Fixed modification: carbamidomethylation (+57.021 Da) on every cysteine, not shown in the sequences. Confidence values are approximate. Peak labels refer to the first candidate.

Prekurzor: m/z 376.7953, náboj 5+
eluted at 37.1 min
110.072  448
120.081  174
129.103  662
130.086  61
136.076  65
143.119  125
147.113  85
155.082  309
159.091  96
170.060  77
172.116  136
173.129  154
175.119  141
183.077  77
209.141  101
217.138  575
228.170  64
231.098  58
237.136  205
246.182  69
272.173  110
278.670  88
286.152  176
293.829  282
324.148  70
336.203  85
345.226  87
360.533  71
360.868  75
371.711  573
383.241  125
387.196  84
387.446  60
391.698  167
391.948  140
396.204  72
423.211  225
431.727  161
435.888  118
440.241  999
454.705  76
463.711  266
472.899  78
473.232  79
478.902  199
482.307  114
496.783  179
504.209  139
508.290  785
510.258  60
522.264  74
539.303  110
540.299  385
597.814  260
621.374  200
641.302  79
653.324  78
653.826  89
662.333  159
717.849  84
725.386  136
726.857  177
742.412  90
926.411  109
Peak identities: y1+ 175.119, y2+ 272.173, y4++ 278.670, y5+ 742.412, y5++ 371.711, y6++ 440.241, y6+++ 293.829, y7++ 496.783, y8++ 540.299, y8+++ 360.533, y9++ 597.814, y10++ 662.333, y11++ 726.857, y4-NH3+ 539.303, y5-NH3+ 725.386, y6-NH3++ 431.727, y10-H2O++ 653.324, y10-NH3++ 653.826, b2-H2O+ 183.077, VK internal 228.170, HW internal 324.148, immonium H 110.072, immonium W 159.091, y8+++ isotope 360.868
Match: EAVKEEDSIHWQRPR (near certain)
Mods: none
Calculated mass: 1878.9337 Da
Precursor mass error: +3.4 ppm
Intensity explained: 43%
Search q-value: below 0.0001
Stretches of unproven order: E1-K4, Q12-R13
Likely interfering peptide: ERHPGSFDVVHVK/4 at m/z 377.45, with y1+ 147.113, y2+ 246.182, b2+ 286.152, y3+ 383.241, b3+ 423.211, y4+ 482.307, b8+ 926.411

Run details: The enzyme used for digestion was trypsin. The mass spectrometer used was Orbitrap Fusion Lumos, with HCD as the fragmentation method.